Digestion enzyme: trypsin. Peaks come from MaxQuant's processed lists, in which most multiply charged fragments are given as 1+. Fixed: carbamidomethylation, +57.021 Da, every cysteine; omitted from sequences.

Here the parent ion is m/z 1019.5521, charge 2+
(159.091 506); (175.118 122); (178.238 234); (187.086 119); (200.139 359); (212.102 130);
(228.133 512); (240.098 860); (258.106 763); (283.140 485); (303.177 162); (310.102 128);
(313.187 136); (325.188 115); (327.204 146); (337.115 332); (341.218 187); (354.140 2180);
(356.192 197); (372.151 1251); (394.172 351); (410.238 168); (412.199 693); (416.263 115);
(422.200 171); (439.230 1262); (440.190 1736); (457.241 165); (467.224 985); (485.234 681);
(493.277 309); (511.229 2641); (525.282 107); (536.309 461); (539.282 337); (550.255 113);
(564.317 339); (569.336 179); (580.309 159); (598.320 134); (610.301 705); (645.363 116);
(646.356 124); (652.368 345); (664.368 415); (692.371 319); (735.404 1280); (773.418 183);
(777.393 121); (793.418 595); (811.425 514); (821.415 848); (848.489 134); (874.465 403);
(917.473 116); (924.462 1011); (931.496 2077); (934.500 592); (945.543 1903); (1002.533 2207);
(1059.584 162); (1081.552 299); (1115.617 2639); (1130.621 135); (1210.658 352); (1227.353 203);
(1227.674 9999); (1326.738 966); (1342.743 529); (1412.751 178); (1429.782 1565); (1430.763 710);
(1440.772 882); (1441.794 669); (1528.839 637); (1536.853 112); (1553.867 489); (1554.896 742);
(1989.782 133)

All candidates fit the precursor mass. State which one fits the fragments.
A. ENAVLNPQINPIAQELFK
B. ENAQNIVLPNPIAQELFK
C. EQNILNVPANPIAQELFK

Answer: C
Matched b and y ions by option: 6 for A, 6 for B and 16 for C.

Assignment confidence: near certain
Peak assignments: 200.139 int. NI-CO, 212.102 int. NP, 228.133 int. NI, 240.098 b2-H2O, 258.106 b2, 283.140 int. PAN, 313.187 int. IAQ, 325.188 int. NPI, 327.204 int. LNV, 341.218 int. NIL, 354.140 b3-H2O, 356.192 int. QNI, 372.151 b3, 410.238 int. PIAQ, 457.241 a4, 467.224 b4-H2O, 485.234 b4, 493.277 int. PANPI, 536.309 y4, 539.282 int. PIAQE, 564.317 int. PANPIA, 580.309 b5-H2O, 598.320 b5, 646.356 y5-H2O, 652.368 int. PIAQEL, 664.368 y5, 735.404 y6, 793.418 b7-H2O, 811.425 b7, 848.489 y7, 945.543 y8, 1059.584 y9, 1130.621 y10, 1210.658 y11-NH3, 1227.674 y11, 1326.738 y12, 1440.772 y13, 1536.853 y14-NH3, 1553.867 y14